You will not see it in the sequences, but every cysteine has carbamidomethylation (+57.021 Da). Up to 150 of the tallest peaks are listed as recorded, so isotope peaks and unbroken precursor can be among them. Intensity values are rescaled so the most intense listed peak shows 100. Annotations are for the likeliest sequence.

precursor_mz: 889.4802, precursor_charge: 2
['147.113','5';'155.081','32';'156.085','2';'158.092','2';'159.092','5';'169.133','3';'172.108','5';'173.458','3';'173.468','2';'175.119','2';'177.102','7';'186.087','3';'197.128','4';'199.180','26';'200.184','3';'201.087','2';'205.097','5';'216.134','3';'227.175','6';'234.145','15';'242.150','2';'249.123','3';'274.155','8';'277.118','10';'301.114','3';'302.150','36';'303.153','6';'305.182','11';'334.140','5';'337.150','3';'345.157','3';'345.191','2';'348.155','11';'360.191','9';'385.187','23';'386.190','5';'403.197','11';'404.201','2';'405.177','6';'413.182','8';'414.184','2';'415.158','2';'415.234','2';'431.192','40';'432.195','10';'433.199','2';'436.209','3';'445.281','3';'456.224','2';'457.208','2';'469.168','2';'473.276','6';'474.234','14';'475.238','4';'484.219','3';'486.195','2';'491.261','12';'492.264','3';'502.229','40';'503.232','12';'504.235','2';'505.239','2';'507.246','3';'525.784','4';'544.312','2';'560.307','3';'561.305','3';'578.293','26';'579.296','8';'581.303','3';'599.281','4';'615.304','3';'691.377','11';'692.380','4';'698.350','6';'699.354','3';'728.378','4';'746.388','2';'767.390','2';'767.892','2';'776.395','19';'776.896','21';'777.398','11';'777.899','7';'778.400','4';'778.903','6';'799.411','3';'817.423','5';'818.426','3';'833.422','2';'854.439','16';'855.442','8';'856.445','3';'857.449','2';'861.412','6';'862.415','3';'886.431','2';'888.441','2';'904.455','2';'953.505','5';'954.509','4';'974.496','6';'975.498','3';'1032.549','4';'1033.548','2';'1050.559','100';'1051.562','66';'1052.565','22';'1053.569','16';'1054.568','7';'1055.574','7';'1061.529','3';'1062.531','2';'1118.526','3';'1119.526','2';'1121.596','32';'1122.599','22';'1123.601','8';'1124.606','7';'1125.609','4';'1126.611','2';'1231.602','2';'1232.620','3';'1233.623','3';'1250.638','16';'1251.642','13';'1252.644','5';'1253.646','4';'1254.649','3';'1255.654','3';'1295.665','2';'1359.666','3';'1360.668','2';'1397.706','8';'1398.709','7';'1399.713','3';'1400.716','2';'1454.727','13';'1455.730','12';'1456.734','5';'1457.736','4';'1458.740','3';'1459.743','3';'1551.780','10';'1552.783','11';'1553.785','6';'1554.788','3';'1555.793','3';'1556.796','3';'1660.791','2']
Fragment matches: 147.113 -> y1; 234.145 -> y2; 305.182 -> y3; 491.261 -> y4; 578.293 -> y5; 691.377 -> y6; 854.439 -> y7; 953.505 -> y8; 1050.559 -> y9; 525.784 -> y9 2+; 1121.596 -> y10; 1250.638 -> y11; 1397.706 -> y12; 1454.727 -> y13; 1551.780 -> y14; 776.395 -> y14 2+; 227.175 -> b2; 216.134 -> y2-H2O; 474.234 -> y4-NH3; 1032.549 -> y9-H2O; 1232.620 -> y11-H2O; 767.390 -> y14-H2O 2+; 199.180 -> a2; 155.081 -> int PG; 169.133 -> int PV-CO; 177.102 -> int GF-CO; 197.128 -> int PV; 201.087 -> int EA; 205.097 -> int GF; 249.123 -> int FE-CO; 277.118 -> int FE; 302.150 -> int PGF; 334.140 -> int GFE; 345.157 -> int SWA; 348.155 -> int FEA; 360.191 -> int PVY; 405.177 -> int GFEA; 415.234 -> int IPGF; 431.192 -> int PGFE; 473.276 -> int PVYI; 502.229 -> int PGFEA; 560.307 -> int PVYIS; 599.281 -> int PGFEAP; 746.388 -> int PVYISW; 159.092 -> immonium W; 156.085 -> int PG isotope; 200.184 -> a2 isotope; 303.153 -> int PGF isotope; 432.195 -> int PGFE isotope; 433.199 -> int PGFE 2nd isotope; 475.238 -> y4-NH3 isotope; 492.264 -> y4 isotope; 503.232 -> int PGFEA isotope; 504.235 -> int PGFEA 2nd isotope; 579.296 -> y5 isotope; 692.380 -> y6 isotope; 767.892 -> y14-H2O 2+ isotope; 776.896 -> y14 2+ isotope; 777.398 -> y14 2+ 2nd isotope; 777.899 -> y14 2+ 3rd isotope; 855.442 -> y7 isotope; 856.445 -> y7 2nd isotope; 857.449 -> y7 3rd isotope; 954.509 -> y8 isotope; 1033.548 -> y9-H2O isotope; 1051.562 -> y9 isotope; 1052.565 -> y9 2nd isotope; 1053.569 -> y9 3rd isotope; 1122.599 -> y10 isotope; 1123.601 -> y10 2nd isotope; 1124.606 -> y10 3rd isotope; 1233.623 -> y11-H2O isotope; 1251.642 -> y11 isotope; 1252.644 -> y11 2nd isotope; 1253.646 -> y11 3rd isotope; 1398.709 -> y12 isotope; 1399.713 -> y12 2nd isotope; 1400.716 -> y12 3rd isotope; 1455.730 -> y13 isotope; 1456.734 -> y13 2nd isotope; 1457.736 -> y13 3rd isotope; 1552.783 -> y14 isotope; 1553.785 -> y14 2nd isotope; 1554.788 -> y14 3rd isotope
Peptide matches:
- LIPGFEAPVYISWASK (0.99)
Molecular formula: C87H128N18O22
Calculated mass: 1776.9451 Da
Precursor error: +0.4 ppm
Explained intensity: 80%
Bond coverage: 14 of 15
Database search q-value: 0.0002
Observed mass: 1776.946 Da
Residues whose order the peaks leave open: none

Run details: Peptides were generated by digestion with trypsin. Mass spectrometer Orbitrap Fusion, fragmentation HCD.